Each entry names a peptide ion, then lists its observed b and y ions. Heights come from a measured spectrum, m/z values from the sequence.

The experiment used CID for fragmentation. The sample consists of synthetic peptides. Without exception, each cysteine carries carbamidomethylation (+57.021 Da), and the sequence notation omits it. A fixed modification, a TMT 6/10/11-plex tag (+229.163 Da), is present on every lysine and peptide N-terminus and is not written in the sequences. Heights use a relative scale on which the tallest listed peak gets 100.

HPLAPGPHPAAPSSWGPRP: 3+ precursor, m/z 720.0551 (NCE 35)
```
272.172 | 1 <y2>
324.705 | 5 <b4++>
367.229 | 32 <b1>
369.224 | 3 <y3>
373.232 | 2 <b5++>
401.742 | 20 <b6++>
426.246 | 4 <y4>
442.225 | 2 <y8++>
450.269 | 2 <b7++>
477.743 | 3 <y9++>
513.262 | 4 <y10++>
518.798 | 65 <b8++>
561.788 | 19 <y11++>
567.325 | 10 <b9++>
577.366 | 23 <b3>
602.843 | 39 <b10++>
612.325 | 3 <y5>
630.318 | 6 <y12++>
638.362 | 50 <b11++>
648.403 | 97 <b4>
678.844 | 16 <y13++>
686.888 | 19 <b12++>
699.357 | 54 <y6>
707.355 | 6 <y14++>
745.456 | 4 <b5>
755.881 | 74 <y15++>
773.920 | 2 <b14++>
786.389 | 9 <y7>
791.400 | 10 <y16++>
802.477 | 20 <b6>
847.942 | 6 <y17++>
866.960 | 5 <b15++>
883.442 | 56 <y8>
895.470 | 7 <b16++>
896.468 | 87 <y18++>
899.530 | 5 <b7>
943.997 | 2 <b17++>
954.479 | 20 <y9>
1022.047 | 8 <b18++>
1025.516 | 13 <y10>
1036.589 | 21 <b8>
1122.569 | 100 <y11>
1259.628 | 4 <y12>
1356.681 | 2 <y13>
1510.755 | 2 <y15>
```

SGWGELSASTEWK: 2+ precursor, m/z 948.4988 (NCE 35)
```
317.202 | 9 <b1>
374.224 | 13 <b2>
376.276 | 37 <y1>
560.303 | 27 <b3>
562.355 | 85 <y2>
617.324 | 20 <b4>
691.398 | 22 <y3>
746.367 | 100 <b5>
761.891 | 3 <y11++>
792.445 | 31 <y4>
859.451 | 60 <b6>
879.477 | 54 <y5>
950.514 | 2 <y6>
1017.520 | 30 <b8>
1037.547 | 79 <y7>
1104.552 | 20 <b9>
1150.631 | 62 <y8>
1205.600 | 9 <b10>
1279.673 | 13 <y9>
1334.643 | 57 <b11>
1336.695 | 46 <y10>
1520.722 | 19 <b12>
1522.774 | 12 <y11>
1579.795 | 17 <y12>
```

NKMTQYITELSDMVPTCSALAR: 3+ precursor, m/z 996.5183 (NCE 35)
```
344.213 | 1 <b1>
359.240 | 1 <y3>
416.759 | 1 <b3++>
430.277 | 1 <y4>
438.224 | 2 <y8++>
487.758 | 2 <y9++>
517.309 | 2 <y5>
531.312 | 5 <b5++>
612.844 | 6 <b6++>
654.308 | 2 <y12++>
669.386 | 15 <b7++>
677.340 | 2 <y6>
701.471 | 2 <b2>
710.850 | 4 <y13++>
719.910 | 8 <b8++>
775.371 | 10 <y14++>
778.388 | 3 <y7>
784.431 | 34 <b9++>
825.895 | 2 <y15++>
832.512 | 4 <b3>
840.973 | 34 <b10++>
875.440 | 83 <y8>
882.437 | 2 <y16++>
884.489 | 13 <b11++>
933.559 | 10 <b4>
942.003 | 71 <b12++>
963.969 | 48 <y17++>
974.509 | 31 <y9>
1007.523 | 38 <b13++>
1027.998 | 2 <y18++>
1057.057 | 100 <b14++>
1061.618 | 5 <b5>
1078.522 | 4 <y19++>
1105.549 | 12 <y10>
1144.042 | 1 <y20++>
1156.108 | 3 <b16++>
1220.576 | 12 <y11>
1224.681 | 2 <b6>
1236.123 | 3 <b17++>
1307.608 | 22 <y12>
1315.157 | 3 <b19++>
1322.671 | 7 <y21++>
1337.765 | 3 <b7>
1371.699 | 5 <b20++>
1407.218 | 6 <b21++>
1420.692 | 5 <y13>
1438.813 | 1 <b8>
1549.735 | 2 <y14>
1567.855 | 1 <b9>
1650.783 | 2 <y15>
```

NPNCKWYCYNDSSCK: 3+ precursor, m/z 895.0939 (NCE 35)
```
344.213 | 17 <b1>
376.276 | 11 <y1>
413.202 | 1 <y5++>
441.266 | 2 <b2>
536.306 | 14 <y2>
536.802 | 7 <b5++>
555.309 | 3 <b3>
623.338 | 9 <y3>
629.842 | 22 <b6++>
631.771 | 1 <y8++>
710.370 | 68 <y4>
711.374 | 32 <b7++>
713.302 | 2 <y9++>
715.339 | 4 <b4>
791.389 | 20 <b8++>
806.342 | 3 <y10++>
825.397 | 13 <y5>
872.921 | 16 <b9++>
929.942 | 10 <b10++>
939.440 | 16 <y6>
984.971 | 9 <y11++>
987.456 | 100 <b11++>
1030.972 | 7 <b12++>
1064.986 | 3 <y12++>
1072.597 | 4 <b5>
1074.488 | 6 <b13++>
1102.504 | 15 <y7>
1122.008 | 2 <y13++>
1154.503 | 6 <b14++>
1170.534 | 83 <y14++>
1258.677 | 3 <b6>
1262.534 | 24 <y8>
1421.740 | 3 <b7>
1425.598 | 9 <y9>
1611.677 | 4 <y10>
```

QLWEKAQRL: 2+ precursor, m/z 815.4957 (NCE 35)
```
288.203 | 2 <y2>
358.229 | 23 <b1>
416.262 | 3 <y3>
422.782 | 4 <y5++>
471.313 | 18 <b2>
487.299 | 7 <y4>
572.350 | 4 <b5++>
580.343 | 6 <y7++>
607.869 | 3 <b6++>
636.885 | 8 <y8++>
657.392 | 13 <b3>
671.898 | 11 <b7++>
749.948 | 100 <b8++>
786.435 | 45 <b4>
844.557 | 41 <y5>
973.599 | 15 <y6>
1143.693 | 8 <b5>
1159.678 | 30 <y7>
1214.730 | 5 <b6>
1272.763 | 23 <y8>
1342.788 | 7 <b7>
```

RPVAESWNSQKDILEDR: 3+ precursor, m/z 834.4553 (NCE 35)
```
290.146 | 8 <y2>
386.271 | 8 <b1>
391.740 | 1 <b5++>
532.273 | 2 <y4>
559.324 | 1 <y7++>
585.317 | 2 <b8++>
645.357 | 38 <y5>
653.430 | 2 <b4>
666.870 | 3 <y9++>
692.862 | 1 <b10++>
723.891 | 3 <y10++>
760.384 | 4 <y6>
782.472 | 18 <b5>
816.931 | 4 <y11++>
860.447 | 15 <y12++>
869.504 | 1 <b6>
871.491 | 9 <b11++>
929.005 | 96 <b12++>
960.487 | 4 <y14++>
985.547 | 7 <b13++>
1042.089 | 13 <b14++>
1058.547 | 57 <y16++>
1106.610 | 52 <b15++>
1164.123 | 100 <b16++>
1169.626 | 2 <b8>
1256.658 | 1 <b9>
1332.732 | 1 <y9>
1384.717 | 1 <b10>
```

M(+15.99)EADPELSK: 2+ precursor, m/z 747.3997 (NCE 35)
```
376.276 | 3 <y1>
377.206 | 2 <b1>
463.308 | 4 <y2>
506.248 | 3 <b2>
576.392 | 9 <y3>
577.285 | 3 <b3>
692.312 | 55 <b4>
802.487 | 100 <y5>
917.514 | 4 <y6>
918.408 | 5 <b6>
988.551 | 5 <y7>
1031.492 | 2 <b7>
1117.594 | 4 <y8>
1118.524 | 2 <b8>
```

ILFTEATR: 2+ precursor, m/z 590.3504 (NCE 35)
```
175.119 | 15 <y1>
276.167 | 2 <y2>
343.254 | 53 <b1>
347.204 | 70 <y3>
456.338 | 31 <b2>
476.246 | 5 <y4>
577.294 | 14 <y5>
603.407 | 22 <b3>
704.454 | 16 <b4>
724.362 | 39 <y6>
833.497 | 93 <b5>
837.446 | 100 <y7>
904.534 | 40 <b6>
1005.582 | 37 <b7>
```

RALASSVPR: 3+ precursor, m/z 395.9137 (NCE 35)
```
175.119 | 16 <y1>
193.639 | 16 <b1++>
229.640 | 8 <y4++>
272.172 | 33 <y2>
273.156 | 6 <y5++>
285.700 | 10 <b3++>
321.218 | 8 <b4++>
365.216 | 7 <y7++>
371.240 | 15 <y3>
386.271 | 16 <b1>
408.250 | 42 <b6++>
458.272 | 100 <y4>
506.311 | 10 <b8++>
545.304 | 46 <y5>
570.393 | 3 <b3>
616.341 | 17 <y6>
641.430 | 1 <b4>
729.425 | 5 <y7>
800.462 | 3 <y8>
815.494 | 9 <b6>
914.562 | 3 <b7>
```

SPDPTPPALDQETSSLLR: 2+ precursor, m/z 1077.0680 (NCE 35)
```
317.202 | 4 <b1>
529.282 | 88 <b3>
665.354 | 1 <y12++>
676.399 | 5 <y6>
713.880 | 16 <y13++>
727.382 | 13 <b5>
805.441 | 1 <y7>
812.931 | 2 <y15++>
918.971 | 3 <y17++>
933.500 | 28 <y8>
992.525 | 2 <b8>
1048.527 | 5 <y9>
1105.609 | 2 <b9>
1161.611 | 3 <y10>
1220.636 | 14 <b10>
1232.648 | 2 <y11>
1329.701 | 5 <y12>
1348.695 | 1 <b11>
1426.754 | 30 <y13>
1477.737 | 2 <b12>
1527.801 | 1 <y14>
1624.854 | 100 <y15>
1836.934 | 8 <y17>
1979.017 | 2 <b17>
```

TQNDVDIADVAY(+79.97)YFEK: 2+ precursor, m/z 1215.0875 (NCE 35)
```
376.276 | 26 <y1>
459.276 | 7 <b2>
505.318 | 10 <y2>
573.319 | 8 <b3>
652.387 | 14 <y3>
672.310 | 6 <y8++>
688.346 | 73 <b4>
707.828 | 5 <y9++>
764.370 | 5 <y10++>
787.415 | 26 <b5>
815.450 | 30 <y4>
871.418 | 7 <y12++>
902.442 | 100 <b6>
928.931 | 11 <y13++>
985.953 | 27 <y14++>
1015.526 | 43 <b7>
1049.982 | 62 <y15++>
1058.480 | 32 <y5>
1086.563 | 41 <b8>
1129.517 | 58 <y6>
1201.590 | 45 <b9>
1228.585 | 46 <y7>
1300.658 | 23 <b10>
1343.612 | 30 <y8>
1371.695 | 23 <b11>
1414.649 | 37 <y9>
1527.733 | 52 <y10>
1614.725 | 14 <b12>
1642.760 | 19 <y11>
1741.829 | 35 <y12>
1777.788 | 9 <b13>
1856.856 | 5 <y13>
1924.857 | 6 <b14>
1970.899 | 3 <y14>
```